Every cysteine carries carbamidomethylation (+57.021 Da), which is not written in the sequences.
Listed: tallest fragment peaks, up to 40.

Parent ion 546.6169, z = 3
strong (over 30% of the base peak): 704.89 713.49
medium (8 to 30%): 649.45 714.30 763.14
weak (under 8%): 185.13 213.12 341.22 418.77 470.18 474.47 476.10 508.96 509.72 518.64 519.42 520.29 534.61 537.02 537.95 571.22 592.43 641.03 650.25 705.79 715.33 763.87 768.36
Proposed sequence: IVQNFAEHQPQAQK
Confidence in the match: 99%
Runners-up: none in contention
Mods: none
Elemental formula: C72H112N22O22
Monoisotopic mass: 1636.8322 Da
Neutral mass: 1636.829 Da
Residues the ladder does not order: A6-Q9, P10-K14
Fragment assignments:
y12^2 713.49
y11^2 649.45
y13^2 763.14
y12^3 476.10
b2 213.12
a2 185.13
b9^2 534.61
y9^2 518.64
y10^2 592.43
y9-H2O^2 509.72

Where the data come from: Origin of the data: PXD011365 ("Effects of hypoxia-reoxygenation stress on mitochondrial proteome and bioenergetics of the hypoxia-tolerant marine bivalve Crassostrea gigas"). Species of origin: Magallana gigas. The protein sample was treated with trypsin for digestion. The fragment scans are low resolution (about ±0.5 m/z).